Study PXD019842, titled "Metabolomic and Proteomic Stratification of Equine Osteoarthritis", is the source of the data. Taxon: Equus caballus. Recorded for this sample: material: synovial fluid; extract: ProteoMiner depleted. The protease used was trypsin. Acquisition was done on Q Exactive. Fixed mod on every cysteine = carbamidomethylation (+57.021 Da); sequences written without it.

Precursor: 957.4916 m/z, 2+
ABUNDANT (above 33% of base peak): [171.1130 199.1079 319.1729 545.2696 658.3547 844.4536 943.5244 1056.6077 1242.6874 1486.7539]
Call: TPTQEDWLVSVLPEGSR (99%)
Elemental formula: C84H132N22O29
Protein match: Xaa-Pro aminopeptidase 1 (XPNPEP1, F6VSD4)
Cleavage: one end was not made by the enzyme
Residues the ladder does not order: T1-P2, T3-Q4, E5-D6, S10-V11, P13-E14, G15-R17
Peak assignments: {"a2": 171.1130, "b2": 199.1079, "y3": 319.1729, "y5": 545.2696, "y6": 658.3547, "y8": 844.4536, "y9": 943.5244, "y10": 1056.6077, "y11": 1242.6874, "y13": 1486.7539}